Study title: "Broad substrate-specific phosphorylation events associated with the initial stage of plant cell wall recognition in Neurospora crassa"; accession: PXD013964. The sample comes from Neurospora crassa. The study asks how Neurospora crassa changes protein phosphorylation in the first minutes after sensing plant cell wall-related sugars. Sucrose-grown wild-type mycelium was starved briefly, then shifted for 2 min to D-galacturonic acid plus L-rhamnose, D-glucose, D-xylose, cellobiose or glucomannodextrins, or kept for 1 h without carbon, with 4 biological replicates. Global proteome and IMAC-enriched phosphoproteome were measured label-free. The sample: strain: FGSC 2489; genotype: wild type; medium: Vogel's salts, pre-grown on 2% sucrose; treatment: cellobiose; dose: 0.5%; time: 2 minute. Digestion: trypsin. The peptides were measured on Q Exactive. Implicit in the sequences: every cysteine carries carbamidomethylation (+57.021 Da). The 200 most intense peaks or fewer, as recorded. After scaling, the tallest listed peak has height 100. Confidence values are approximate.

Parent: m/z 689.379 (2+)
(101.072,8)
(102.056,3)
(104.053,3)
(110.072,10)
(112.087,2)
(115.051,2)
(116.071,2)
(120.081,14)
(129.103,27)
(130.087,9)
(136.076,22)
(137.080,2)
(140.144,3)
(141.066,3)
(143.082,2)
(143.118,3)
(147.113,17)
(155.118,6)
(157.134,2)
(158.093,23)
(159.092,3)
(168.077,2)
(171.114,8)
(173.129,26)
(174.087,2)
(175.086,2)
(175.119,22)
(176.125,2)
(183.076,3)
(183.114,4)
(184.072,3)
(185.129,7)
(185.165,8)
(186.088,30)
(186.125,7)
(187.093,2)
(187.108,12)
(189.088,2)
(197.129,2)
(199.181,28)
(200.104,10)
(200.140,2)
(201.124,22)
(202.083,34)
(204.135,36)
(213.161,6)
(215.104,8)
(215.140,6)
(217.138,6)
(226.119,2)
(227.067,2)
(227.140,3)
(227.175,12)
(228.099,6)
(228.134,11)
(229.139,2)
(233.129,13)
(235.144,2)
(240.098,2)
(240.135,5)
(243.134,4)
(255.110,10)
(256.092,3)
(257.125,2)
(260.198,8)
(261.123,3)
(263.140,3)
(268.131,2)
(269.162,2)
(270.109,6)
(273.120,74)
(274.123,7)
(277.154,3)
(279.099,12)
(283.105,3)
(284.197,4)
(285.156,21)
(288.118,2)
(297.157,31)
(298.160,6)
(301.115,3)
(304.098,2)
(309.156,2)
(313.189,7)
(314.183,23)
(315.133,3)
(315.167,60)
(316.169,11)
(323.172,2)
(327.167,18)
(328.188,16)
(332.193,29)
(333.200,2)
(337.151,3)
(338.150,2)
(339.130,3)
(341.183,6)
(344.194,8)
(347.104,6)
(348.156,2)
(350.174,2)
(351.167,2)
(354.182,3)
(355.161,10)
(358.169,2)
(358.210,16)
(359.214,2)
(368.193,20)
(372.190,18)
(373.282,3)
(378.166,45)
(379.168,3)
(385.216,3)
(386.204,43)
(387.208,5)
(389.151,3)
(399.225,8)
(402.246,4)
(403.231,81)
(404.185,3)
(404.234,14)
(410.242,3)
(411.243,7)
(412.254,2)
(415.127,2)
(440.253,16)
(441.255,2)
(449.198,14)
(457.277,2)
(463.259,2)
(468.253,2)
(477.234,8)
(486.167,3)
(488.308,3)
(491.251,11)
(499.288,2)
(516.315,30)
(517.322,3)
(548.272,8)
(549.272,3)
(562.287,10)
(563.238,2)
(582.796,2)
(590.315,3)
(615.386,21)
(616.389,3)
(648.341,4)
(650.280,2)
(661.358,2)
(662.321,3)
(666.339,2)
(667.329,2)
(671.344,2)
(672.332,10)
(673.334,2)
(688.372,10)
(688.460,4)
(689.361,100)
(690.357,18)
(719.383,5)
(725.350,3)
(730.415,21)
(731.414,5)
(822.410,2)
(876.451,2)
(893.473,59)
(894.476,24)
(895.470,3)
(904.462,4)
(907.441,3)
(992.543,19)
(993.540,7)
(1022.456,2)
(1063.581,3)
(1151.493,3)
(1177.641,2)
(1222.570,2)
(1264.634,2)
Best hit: ISNAVYDVIAQGK (prob. 90%)
Chemical formula: C61H100N16O20; Explained intensity: 66%; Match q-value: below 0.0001; Species: Neurospora crassa; Observed mass: 1376.743 Da
Peak identities: y4 = 403.231 | internal-SNA = 273.120 | b3 = 315.167 | y8 = 893.473 | internal-VYD = 378.166 | b4 = 386.204 | y2 = 204.135 | internal-SN = 202.083 | b3-H2O = 297.157 | y5 = 516.315 | internal-NA = 186.088 | y3 = 332.193 | y1-H2O = 129.103 | a2 = 173.129 | y8 M+1 = 894.476 | internal-NA-CO = 158.093 | y3-H2O = 314.183 | Imm-Y = 136.076 | b2 = 201.124 | y7 = 730.415 | internal-NAV = 285.156 | y6 = 615.386 | b4-H2O = 368.193 | y9 = 992.543 | internal-SNAV = 372.190 | y1 = 147.113 | a4 = 358.210 | internal-DVI = 328.188 | y4 M+1 = 404.234 | y2-NH3 = 187.108 | internal-YD = 279.099 | b3 M+1 = 316.169 | internal-YDVI = 491.251 | internal-SNA-H2O = 255.110 | internal-AQ = 200.104 | y1-NH3 = 130.087 | internal-DVIA = 399.225 | internal-VYDV = 477.234 | internal-AV = 171.114 | internal-DV = 215.104 | Imm-Q = 101.072 | internal-VI-CO = 185.165 | y2-H2O = 186.125 | internal-IAQ = 313.189 | internal-SNA M+1 = 274.123 | internal-IA = 185.129 | y9 M+1 = 993.540 | b3-H2O M+1 = 298.160 | internal-VI = 213.161 | y7 M+1 = 731.414 | b4 M+1 = 387.208 | internal-VIA = 284.197 | b2-H2O = 183.114 | b6 = 648.341 | internal-VYD M+1 = 379.168 | internal-SN-H2O = 184.072 | y10 = 1063.581 | internal-AV-CO = 143.118 | y5 M+1 = 517.322 | y6 M+1 = 616.389 | internal-VY = 263.140 | y5-NH3 = 499.288 | internal-AQG = 257.125 | y8-NH3 = 876.451 | internal-NA M+1 = 187.093 | y3 M+1 = 333.200 | internal-VY-CO = 235.144 | internal-VIAQ = 412.254 | Imm-Y M+1 = 137.080 | a4 M+1 = 359.214 | internal-IA-CO = 157.134 | internal-SN-CO = 174.087